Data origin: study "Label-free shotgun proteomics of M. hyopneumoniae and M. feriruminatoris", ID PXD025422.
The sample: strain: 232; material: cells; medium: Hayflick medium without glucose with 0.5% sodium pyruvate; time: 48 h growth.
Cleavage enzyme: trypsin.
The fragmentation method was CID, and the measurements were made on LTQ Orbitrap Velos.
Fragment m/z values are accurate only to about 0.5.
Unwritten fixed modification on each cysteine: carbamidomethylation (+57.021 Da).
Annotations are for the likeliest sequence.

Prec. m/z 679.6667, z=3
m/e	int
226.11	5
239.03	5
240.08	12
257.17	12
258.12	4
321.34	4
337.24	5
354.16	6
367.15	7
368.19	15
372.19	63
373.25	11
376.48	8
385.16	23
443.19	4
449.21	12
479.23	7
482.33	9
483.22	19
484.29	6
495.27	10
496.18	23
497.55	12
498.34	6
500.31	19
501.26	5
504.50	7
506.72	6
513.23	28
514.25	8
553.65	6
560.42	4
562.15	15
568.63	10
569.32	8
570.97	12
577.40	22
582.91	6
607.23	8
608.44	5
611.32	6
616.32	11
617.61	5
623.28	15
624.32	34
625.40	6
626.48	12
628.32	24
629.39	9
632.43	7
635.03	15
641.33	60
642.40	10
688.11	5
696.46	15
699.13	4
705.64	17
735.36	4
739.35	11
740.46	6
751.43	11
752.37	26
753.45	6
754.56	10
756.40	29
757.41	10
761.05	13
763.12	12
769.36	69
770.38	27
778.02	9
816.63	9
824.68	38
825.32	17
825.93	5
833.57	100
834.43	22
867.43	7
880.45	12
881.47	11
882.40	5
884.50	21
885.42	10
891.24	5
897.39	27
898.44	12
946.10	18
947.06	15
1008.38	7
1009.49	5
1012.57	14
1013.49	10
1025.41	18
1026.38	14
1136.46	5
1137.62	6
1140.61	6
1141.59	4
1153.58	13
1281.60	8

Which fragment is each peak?
239.03 b2-18, 240.08 b2-17, 257.17 b2 or y2-18, 354.16 y3-18, 367.15 b3-18, 368.19 b3-17, 372.19 y3, 373.25 y3 M+1, 385.16 b3, 483.22 y4-17, 484.29 y4-17 M+1, 495.27 b4-18, 496.18 b4-17, 500.31 y4, 501.26 y4 M+1, 506.72 y8^2, 513.23 b4 or b8^2, 570.97 y9^2, 577.40 b9^2, 611.32 y5-17, 623.28 b5-18, 624.32 b5-17, 625.40 b5-17 M+1, 628.32 y5, 629.39 y5 M+1, 632.43 b10-18^2, 635.03 y10^2, 641.33 b5 or b10^2, 696.46 b11-18^2, 705.64 b11^2, 739.35 y6-17, 740.46 y6-17 M+1, 751.43 b6-18, 752.37 b6-17, 753.45 b6-17 M+1, 756.40 y6, 757.41 y6 M+1, 763.12 y12^2, 769.36 b6 or b12^2, 824.68 b13-18^2, 833.57 b13^2, 867.43 y7-17, 884.50 y7, 885.42 y7 M+1, 897.39 b7, 898.44 b7 M+1, 946.10 b15^2, 1012.57 y8, 1013.49 y8 M+1, 1025.41 b8, 1026.38 b8 M+1, 1136.46 b9-17, 1140.61 y9, 1141.59 y9 M+1, 1153.58 b9, 1281.60 b10

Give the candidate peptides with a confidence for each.
QQQQQQQQQQQQQPQK
How sure: 0.99
Could also be: n/a

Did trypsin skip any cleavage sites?
None present.